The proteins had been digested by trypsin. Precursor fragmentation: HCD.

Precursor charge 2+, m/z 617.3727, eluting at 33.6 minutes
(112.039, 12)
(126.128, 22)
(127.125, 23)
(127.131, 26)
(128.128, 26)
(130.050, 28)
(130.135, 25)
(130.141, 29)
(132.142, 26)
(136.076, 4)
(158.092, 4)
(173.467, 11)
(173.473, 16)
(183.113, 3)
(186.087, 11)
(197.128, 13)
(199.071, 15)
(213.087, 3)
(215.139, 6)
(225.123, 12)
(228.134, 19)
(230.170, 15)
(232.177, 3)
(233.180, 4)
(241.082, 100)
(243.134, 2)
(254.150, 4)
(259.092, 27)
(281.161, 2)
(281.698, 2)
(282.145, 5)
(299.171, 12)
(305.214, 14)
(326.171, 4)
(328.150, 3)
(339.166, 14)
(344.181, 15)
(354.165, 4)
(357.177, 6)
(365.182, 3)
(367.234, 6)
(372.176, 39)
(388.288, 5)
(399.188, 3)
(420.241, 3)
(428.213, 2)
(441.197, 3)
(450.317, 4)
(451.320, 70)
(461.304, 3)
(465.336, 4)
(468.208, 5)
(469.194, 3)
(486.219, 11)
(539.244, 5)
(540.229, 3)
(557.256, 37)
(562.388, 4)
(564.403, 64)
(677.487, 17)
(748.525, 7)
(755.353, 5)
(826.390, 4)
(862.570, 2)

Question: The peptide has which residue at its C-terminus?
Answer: It is lysine (K).

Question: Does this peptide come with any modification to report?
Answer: Yes, modified as follows: acetylation on the N-terminus and an iTRAQ 8-plex tag on K8.

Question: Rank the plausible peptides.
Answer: (+42.01)-SELNALLK(+304.21)
Confidence in the match: 99%

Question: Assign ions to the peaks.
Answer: b2-H2O at 241.08, y1 at 451.32, y2 at 564.40, b3 at 372.18, b5 at 557.26, b1 at 130.05, b2 at 259.09, int LN at 228.13, y3 at 677.49, a3 at 344.18, intact tag at 305.21, int ELN-H2O at 339.17, int LNA at 299.17, int EL-H2O at 225.12, b4 at 486.22, int NA at 186.09, y4 at 748.53, int ELN at 357.18, int EL-CO at 215.14, b4-H2O at 468.21, b5-H2O at 539.24, int NA-CO at 158.09, b3-H2O at 354.17, b4-NH3 at 469.19, b5-NH3 at 540.23, y5 at 862.57, int ELNA at 428.21, int EL at 243.13